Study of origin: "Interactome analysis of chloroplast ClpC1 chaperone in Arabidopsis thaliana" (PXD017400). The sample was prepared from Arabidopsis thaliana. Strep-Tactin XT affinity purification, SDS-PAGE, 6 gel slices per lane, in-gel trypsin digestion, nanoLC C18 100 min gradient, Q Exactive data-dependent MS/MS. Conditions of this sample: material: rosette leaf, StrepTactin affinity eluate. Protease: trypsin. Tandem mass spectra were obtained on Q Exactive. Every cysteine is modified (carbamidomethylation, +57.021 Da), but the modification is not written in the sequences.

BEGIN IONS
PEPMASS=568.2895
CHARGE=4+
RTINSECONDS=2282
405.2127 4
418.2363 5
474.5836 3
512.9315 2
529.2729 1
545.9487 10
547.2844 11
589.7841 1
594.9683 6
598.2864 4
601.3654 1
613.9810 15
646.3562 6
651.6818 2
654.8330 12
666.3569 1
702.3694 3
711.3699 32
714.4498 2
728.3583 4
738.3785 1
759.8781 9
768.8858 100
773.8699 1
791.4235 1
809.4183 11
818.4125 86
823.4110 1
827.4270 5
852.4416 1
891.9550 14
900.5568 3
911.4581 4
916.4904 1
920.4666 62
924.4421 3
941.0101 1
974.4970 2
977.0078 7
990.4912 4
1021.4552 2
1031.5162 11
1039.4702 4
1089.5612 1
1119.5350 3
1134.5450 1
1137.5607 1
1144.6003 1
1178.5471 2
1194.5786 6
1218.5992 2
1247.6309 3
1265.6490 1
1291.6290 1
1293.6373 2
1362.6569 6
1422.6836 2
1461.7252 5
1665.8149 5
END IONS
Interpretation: ESTLGFVDLLRDDYVEKDR 99%
Mods: none
Chemical formula: C99H156N26O35
Explained intensity: 85%
Bond coverage: 14 of 18
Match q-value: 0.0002
Source protein: Ribulose bisphosphate carboxylase large chain (rbcL, O03042)
Protein positions: 340-358
Stretches of unproven order: E1-T3, K17-R19
Annotated peaks: 418.2363 y3, 547.2844 y4, 646.3562 y5, 809.4183 y6, 405.2127 y6²⁺, 924.4421 y7, 1039.4702 y8, 598.2864 y9²⁺, 654.8330 y10²⁺, 711.3699 y11²⁺, 474.5836 y11³⁺, 768.8858 y12²⁺, 512.9315 y12³⁺, 818.4125 y13²⁺, 545.9487 y13³⁺, 891.9550 y14²⁺, 594.9683 y14³⁺, 920.4666 y15²⁺, 613.9810 y15³⁺, 977.0078 y16²⁺, 651.6818 y16³⁺, 1461.7252 b13, 529.2729 y4-H2O, 1021.4552 y8-H2O, 1178.5471 y9-NH3, 589.7841 y9-NH3²⁺, 1291.6290 y10-NH3, 702.3694 y11-H2O²⁺, 759.8781 y12-H2O²⁺, 911.4581 y15-H2O²⁺